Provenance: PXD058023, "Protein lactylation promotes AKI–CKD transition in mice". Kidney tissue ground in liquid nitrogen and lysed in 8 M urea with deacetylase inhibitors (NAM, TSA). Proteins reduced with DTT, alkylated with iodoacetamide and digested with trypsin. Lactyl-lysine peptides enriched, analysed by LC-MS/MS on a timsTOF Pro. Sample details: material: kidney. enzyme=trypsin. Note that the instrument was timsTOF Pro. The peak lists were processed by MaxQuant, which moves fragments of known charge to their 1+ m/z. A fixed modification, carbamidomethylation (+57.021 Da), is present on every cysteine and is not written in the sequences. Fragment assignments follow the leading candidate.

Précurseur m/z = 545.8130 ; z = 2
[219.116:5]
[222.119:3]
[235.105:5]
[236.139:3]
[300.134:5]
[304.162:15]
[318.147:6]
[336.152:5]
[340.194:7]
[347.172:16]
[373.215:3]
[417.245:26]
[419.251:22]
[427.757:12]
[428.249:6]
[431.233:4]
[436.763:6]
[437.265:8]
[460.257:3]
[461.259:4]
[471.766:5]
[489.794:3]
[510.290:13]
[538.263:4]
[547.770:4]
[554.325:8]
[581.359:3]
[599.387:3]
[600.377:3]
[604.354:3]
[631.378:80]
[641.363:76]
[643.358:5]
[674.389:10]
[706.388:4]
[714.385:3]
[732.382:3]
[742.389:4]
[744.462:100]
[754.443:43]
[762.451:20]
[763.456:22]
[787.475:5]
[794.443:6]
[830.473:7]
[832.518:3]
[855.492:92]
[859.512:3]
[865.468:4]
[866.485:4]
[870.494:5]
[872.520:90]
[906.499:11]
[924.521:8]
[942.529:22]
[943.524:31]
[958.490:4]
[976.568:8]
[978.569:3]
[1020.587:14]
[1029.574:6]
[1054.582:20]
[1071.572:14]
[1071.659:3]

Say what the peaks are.
304.162 is y(2), 417.245 is y(3), 631.378 is y(4), 744.462 is y(5), 872.520 is y(6), 436.763 is y(6)²⁺, 219.116 is b(2), 347.172 is b(3), 460.257 is b(4), 674.389 is b(5), 787.475 is b(6), 855.492 is y(6)-NH3, 427.757 is y(6)-H2O²⁺, 428.249 is y(6)-NH3²⁺

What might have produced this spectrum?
{"AFQIK[+86.0368]LER": 0.90}

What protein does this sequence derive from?
Gamma-taxilin (Txlng, Q8BHN1), residues 426 to 433.

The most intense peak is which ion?
The peak at m/z 744.462 comes from y(5), that is, the last 5 residues (IKLER), charge 1+.